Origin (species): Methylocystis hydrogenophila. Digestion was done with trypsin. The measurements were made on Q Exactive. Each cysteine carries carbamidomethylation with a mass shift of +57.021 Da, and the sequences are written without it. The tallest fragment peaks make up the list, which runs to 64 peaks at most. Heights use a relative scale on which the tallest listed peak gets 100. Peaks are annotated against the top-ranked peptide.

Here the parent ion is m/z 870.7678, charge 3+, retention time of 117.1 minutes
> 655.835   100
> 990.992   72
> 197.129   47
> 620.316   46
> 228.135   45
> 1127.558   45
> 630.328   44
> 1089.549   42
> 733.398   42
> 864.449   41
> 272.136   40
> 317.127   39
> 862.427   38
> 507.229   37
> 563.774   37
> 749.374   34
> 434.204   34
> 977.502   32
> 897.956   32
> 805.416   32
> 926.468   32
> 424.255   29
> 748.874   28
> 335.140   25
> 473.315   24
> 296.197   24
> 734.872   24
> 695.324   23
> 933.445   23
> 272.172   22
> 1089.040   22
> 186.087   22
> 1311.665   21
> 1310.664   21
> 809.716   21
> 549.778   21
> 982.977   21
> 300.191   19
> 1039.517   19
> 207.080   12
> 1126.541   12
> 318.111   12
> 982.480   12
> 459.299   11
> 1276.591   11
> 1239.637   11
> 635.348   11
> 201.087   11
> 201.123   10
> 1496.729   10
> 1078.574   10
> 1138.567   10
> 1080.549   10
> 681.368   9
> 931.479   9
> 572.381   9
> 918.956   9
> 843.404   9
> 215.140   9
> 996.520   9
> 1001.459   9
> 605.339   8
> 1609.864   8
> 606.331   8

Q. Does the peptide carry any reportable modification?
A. No, nothing to report.

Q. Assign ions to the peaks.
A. y2 +GM at 207.08 | b2 +RD at 272.14 | b6 at 695.32 | b10++ at 507.23 | b11 +I at 1126.54 | b11++ at 563.77 | b12++ +L at 620.32 | b13 +A at 1310.66 | b13++ at 655.84 | b14 +W at 1496.73 | b14++ at 748.87 | b15++ +L at 805.42 | b17++ +NA at 897.96 | b18++ +G at 926.47 | y3-H2O at 318.11 | GGI internal at 228.14 | PVV internal at 296.20 | QPVV internal at 424.26 | b14++ 13C at 749.37 | b13 13C at 1311.67

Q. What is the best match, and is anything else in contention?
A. RDANTHFGGGILAWLNAGQPVVEGM
Assignment confidence: 99%

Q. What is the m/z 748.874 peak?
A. The ion b14++ accounts for m/z 748.874: the first 14 residues (RDANTHFGGGILAW), charge 2+.